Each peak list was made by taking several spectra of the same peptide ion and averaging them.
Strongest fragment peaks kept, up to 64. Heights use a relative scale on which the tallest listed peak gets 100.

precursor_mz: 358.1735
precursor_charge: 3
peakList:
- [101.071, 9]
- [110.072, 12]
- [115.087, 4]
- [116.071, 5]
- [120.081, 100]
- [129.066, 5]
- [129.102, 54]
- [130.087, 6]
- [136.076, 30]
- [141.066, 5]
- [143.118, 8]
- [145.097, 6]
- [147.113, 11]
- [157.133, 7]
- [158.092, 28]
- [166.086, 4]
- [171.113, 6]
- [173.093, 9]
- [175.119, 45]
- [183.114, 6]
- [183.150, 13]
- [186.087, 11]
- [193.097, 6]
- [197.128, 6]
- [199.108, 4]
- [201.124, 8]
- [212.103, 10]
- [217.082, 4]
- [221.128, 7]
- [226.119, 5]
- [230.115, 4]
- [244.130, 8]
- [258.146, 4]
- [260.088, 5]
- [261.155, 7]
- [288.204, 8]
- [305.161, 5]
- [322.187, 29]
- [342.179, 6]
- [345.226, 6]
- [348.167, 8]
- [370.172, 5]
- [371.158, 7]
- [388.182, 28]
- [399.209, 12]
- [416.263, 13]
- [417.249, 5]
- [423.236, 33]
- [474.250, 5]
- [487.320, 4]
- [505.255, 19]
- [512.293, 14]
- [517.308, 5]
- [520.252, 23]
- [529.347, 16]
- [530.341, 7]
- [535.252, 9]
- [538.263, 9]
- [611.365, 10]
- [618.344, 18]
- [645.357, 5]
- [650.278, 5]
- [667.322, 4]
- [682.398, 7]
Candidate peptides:
  KSGDFDTFR (confidence 0.99)
Mods: none | Chemical formula: C47H69N13O16 | Calculated mass: 1071.4985 Da | Backbone bonds with an ion: 5 of 8 | Source protein: Transcription termination/antitermination protein NusA (nusA, P0AFF6) | Residues: 52-60 | Protein's organism: Escherichia coli | Order taken from the database: K1-D4
What each peak is: 120.081 Imm-F | 175.119 y_1 | 423.236 y_3 | 322.187 y_2 | 388.182 b_4 | 158.092 y_1-NH3 | 520.252 y_4-H2O | 538.263 y_4 | 535.252 b_5 | 371.158 b_4-NH3 | 305.161 y_2-NH3 | 370.172 b_4-H2O | 260.088 int(SGD) | 650.278 b_6 | 217.082 int(DT) | 199.108 b_2-NH3 | 667.322 y_5-H2O

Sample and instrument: The sample was obtained from Escherichia coli. Tandem mass spectra were obtained by HCD.